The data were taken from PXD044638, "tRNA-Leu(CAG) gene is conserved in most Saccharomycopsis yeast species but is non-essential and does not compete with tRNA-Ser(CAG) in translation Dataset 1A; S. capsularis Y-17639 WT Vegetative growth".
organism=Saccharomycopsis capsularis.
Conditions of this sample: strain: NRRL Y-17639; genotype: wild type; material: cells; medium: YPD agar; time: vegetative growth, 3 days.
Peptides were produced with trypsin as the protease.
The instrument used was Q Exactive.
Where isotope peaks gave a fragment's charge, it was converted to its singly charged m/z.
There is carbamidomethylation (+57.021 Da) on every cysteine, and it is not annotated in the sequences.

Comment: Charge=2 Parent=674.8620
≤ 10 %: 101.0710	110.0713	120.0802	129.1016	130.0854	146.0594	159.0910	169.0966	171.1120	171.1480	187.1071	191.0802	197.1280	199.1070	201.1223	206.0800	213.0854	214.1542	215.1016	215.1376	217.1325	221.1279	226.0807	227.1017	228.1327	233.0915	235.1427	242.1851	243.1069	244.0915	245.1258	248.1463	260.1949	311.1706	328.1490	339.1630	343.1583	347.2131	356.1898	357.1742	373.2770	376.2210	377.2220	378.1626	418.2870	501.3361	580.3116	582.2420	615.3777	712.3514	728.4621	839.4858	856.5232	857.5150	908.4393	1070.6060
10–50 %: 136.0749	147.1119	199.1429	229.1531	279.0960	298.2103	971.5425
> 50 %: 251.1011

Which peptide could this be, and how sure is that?
DYVDQLNQILK
Est. probability: 0.99

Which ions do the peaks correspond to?
imm Q at 101.07, y1-H2O at 129.10, y1-NH3 at 130.09, imm Y at 136.07, y1 at 147.11, int. VD-CO at 187.11, int. VD at 215.10, int. LN at 228.13, y2-H2O at 242.19, int. NQ at 243.11, int. DQ at 244.09, a2 at 251.10, y2 at 260.19, b2 at 279.10, int. VDQ at 343.16, int. QLN at 356.19, int. DQL at 357.17, y3 at 373.28, b3 at 378.16, y4 at 501.34, y5 at 615.38, y6 at 728.46, y7-NH3 at 839.49, y7 at 856.52, y8 at 971.54, y9 at 1070.61

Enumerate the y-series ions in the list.
y1, y2, y3, y4, y5, y6, y7, y8 and y9.

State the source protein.
Mitogen-activated protein kinase (DASC09_025020, A0AAV5QKN1, Saccharomycopsis crataegensis), residues 237 to 247.

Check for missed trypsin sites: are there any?
No missed cleavages.